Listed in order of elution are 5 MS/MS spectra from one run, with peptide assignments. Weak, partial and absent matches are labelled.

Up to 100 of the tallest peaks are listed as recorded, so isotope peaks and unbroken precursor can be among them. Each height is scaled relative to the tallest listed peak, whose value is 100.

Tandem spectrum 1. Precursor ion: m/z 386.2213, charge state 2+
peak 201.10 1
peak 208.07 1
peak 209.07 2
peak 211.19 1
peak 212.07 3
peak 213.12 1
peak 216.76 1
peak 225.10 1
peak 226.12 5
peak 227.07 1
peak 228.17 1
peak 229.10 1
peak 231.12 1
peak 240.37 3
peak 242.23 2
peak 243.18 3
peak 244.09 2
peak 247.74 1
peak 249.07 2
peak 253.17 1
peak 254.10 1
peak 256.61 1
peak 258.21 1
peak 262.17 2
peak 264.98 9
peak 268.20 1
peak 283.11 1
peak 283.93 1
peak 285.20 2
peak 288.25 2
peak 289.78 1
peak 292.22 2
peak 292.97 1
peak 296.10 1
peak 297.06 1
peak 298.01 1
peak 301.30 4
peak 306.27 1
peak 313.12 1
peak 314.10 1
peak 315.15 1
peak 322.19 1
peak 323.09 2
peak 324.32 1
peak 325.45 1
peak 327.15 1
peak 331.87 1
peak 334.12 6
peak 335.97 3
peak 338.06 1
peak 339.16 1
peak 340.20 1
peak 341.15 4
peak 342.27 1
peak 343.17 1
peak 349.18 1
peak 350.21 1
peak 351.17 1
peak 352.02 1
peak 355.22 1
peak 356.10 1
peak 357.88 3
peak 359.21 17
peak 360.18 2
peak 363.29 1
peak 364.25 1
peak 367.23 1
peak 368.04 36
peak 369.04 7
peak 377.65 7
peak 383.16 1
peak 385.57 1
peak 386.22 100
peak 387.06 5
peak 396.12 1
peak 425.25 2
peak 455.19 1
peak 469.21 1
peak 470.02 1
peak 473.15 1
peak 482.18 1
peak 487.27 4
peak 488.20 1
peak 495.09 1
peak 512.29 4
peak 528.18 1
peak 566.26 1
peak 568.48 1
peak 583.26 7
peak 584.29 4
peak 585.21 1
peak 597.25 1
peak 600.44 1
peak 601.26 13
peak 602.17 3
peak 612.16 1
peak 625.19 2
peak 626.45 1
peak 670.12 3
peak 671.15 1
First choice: GLNKPDK
Confidence: probable
Bond coverage: 5 of 6
From protein: Polyketide synthase PksR (pksR, O31784)
Order taken from the database: D6-K7
Ion assignments: 262.17 [y2], 268.20 [b3-NH3], 285.20 [b3], 301.30 [y5++], 341.15 [y3-H2O], 357.88 [y6++], 359.21 [y3], 360.18 [y3 isotope], 487.27 [y4], 488.20 [y4 isotope], 583.26 [y5-H2O], 601.26 [y5], 602.17 [y5 isotope]

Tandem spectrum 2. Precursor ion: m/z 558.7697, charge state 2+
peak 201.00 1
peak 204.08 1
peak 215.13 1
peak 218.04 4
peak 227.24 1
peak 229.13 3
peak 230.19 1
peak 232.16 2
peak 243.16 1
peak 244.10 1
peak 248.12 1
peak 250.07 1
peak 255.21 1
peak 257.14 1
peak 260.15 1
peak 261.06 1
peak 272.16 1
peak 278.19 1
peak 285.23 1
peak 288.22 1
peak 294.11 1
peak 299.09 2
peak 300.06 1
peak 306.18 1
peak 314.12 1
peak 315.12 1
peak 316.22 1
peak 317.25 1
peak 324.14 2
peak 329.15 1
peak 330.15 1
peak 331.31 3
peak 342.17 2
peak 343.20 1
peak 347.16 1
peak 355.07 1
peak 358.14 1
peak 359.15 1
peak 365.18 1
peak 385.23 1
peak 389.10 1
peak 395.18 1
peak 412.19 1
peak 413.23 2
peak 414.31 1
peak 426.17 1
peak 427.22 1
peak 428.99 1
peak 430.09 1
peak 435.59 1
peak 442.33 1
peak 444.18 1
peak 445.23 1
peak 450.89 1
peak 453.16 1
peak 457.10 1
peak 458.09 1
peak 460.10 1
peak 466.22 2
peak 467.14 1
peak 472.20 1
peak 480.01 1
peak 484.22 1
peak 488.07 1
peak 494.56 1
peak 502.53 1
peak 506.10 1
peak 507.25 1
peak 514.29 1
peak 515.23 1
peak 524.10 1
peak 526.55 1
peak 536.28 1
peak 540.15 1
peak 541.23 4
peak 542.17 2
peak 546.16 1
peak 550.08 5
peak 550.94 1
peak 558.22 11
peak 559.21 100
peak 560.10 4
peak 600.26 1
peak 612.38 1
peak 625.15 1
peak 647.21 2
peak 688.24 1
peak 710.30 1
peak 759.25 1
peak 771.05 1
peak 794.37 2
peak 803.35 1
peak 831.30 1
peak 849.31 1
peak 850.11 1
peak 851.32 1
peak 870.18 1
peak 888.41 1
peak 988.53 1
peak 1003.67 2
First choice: IDEAEGHAFK
Confidence: favoured
Ion assignments: 201.00 [a2], 229.13 [b2], 294.11 [y2], 347.16 [y3-H2O], 358.14 [b3], 365.18 [y3], 484.22 [y4-H2O], 540.15 [b5-H2O], 550.08 [precursor-H2O++], 688.24 [y6], 759.25 [y7], 888.41 [y8], 1003.67 [y9]

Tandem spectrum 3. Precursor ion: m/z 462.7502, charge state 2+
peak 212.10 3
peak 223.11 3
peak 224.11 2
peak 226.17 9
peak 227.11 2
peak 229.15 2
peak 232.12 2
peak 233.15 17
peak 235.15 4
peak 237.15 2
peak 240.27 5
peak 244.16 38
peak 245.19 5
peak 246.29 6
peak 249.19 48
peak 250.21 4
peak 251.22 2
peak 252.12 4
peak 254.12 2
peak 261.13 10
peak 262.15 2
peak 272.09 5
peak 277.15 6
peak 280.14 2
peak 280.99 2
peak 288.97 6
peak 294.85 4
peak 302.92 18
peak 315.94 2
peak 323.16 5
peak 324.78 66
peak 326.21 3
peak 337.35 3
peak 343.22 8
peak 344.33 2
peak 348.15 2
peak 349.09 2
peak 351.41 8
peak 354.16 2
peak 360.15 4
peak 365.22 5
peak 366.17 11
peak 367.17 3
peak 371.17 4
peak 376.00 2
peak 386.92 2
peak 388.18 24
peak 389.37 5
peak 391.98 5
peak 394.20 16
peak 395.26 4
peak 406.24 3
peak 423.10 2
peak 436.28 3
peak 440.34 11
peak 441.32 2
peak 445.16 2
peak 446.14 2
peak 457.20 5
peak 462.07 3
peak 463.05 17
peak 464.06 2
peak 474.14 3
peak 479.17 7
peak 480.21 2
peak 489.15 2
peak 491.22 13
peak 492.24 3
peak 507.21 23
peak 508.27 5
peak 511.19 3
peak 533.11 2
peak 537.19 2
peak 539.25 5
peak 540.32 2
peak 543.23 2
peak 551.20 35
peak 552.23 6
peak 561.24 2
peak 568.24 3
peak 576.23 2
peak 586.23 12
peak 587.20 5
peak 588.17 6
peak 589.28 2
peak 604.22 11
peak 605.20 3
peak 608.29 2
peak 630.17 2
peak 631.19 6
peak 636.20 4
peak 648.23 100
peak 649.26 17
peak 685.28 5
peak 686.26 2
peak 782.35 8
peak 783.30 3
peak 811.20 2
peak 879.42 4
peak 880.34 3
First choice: LYPYVNR
Confidence: favoured
Ion assignments: 249.19 [a2], 277.15 [b2], 288.97 [y2], 324.78 [y5++], 388.18 [y3], 389.37 [y3 isotope], 537.19 [b4], 551.20 [y4], 552.23 [y4 isotope], 636.20 [b5], 648.23 [y5], 649.26 [y5 isotope]

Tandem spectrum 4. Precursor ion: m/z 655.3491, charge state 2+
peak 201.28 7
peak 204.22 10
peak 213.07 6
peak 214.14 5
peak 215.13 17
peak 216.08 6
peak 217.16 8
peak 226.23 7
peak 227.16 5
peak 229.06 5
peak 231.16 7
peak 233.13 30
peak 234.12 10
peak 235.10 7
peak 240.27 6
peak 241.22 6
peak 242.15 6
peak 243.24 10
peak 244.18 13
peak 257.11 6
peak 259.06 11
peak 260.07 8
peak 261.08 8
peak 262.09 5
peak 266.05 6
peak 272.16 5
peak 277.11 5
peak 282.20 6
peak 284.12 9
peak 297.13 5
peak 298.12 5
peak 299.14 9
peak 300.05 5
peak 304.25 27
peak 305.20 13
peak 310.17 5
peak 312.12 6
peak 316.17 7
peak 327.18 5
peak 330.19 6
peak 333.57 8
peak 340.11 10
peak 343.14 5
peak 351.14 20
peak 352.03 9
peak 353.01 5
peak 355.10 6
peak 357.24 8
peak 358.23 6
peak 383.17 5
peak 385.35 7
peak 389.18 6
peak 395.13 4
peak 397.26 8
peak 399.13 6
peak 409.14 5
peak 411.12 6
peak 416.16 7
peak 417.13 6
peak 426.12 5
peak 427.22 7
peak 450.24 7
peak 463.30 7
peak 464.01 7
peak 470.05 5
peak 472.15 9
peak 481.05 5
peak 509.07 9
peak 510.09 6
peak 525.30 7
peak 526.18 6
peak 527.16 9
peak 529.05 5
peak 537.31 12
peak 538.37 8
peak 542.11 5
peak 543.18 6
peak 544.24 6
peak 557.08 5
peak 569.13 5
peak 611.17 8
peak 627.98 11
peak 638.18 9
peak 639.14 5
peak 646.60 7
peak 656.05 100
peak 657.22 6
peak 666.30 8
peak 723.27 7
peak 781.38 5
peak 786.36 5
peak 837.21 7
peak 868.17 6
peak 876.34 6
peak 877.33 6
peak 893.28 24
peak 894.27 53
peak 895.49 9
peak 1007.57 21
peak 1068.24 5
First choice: GVFIGNGQSVFGK
Confidence: favoured
Ion assignments: 204.22 [y2], 304.25 [b3], 351.14 [y3], 389.18 [a4], 450.24 [y4], 537.31 [y5], 646.60 [precursor-H2O++], 893.28 [y9]

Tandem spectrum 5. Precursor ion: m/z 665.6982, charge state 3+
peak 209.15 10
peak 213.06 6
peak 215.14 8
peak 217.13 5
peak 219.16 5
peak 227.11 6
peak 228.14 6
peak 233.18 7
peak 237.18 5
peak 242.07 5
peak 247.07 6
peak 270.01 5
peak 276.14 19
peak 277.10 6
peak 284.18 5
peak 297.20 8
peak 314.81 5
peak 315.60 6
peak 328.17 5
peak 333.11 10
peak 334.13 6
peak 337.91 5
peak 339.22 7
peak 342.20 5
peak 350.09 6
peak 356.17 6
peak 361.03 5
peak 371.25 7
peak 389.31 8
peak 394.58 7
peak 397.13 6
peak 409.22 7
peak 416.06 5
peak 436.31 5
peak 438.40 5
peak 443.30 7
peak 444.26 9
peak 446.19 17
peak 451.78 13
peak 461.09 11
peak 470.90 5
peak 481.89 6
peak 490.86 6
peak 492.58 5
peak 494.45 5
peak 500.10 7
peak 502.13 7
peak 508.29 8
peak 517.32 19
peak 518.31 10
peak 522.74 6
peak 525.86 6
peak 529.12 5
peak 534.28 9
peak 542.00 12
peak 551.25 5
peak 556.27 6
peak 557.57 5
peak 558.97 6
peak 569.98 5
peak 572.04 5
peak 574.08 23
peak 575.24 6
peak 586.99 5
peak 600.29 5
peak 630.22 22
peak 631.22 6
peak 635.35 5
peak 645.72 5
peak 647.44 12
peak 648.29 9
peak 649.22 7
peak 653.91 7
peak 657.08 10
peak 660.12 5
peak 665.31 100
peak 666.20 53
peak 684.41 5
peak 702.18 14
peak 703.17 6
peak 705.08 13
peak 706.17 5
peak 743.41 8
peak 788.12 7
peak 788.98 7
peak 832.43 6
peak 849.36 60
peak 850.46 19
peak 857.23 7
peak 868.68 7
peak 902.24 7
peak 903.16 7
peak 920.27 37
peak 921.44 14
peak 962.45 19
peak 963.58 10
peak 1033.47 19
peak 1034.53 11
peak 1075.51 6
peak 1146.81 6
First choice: not identified

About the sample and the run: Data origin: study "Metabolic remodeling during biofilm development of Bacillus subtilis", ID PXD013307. Sample origin: Bacillus subtilis subsp. subtilis NCIB 3610 = ATCC 6051 = DSM 10. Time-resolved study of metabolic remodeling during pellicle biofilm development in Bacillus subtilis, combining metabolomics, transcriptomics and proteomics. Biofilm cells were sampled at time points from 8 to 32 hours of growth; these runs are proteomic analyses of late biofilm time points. Cell pellets lysed in 6 M guanidine HCl with heating, methanol precipitation, reduction/alkylation (TCEP/CAA) in urea, overnight trypsin digestion, Strata-X desalting; peptides analysed by nanoLC-MS/MS on Orbitrap instruments. The peptides result from digestion with trypsin. Dissociation method: HCD. Fragments were measured at unit resolution, so match them within 0.5 m/z.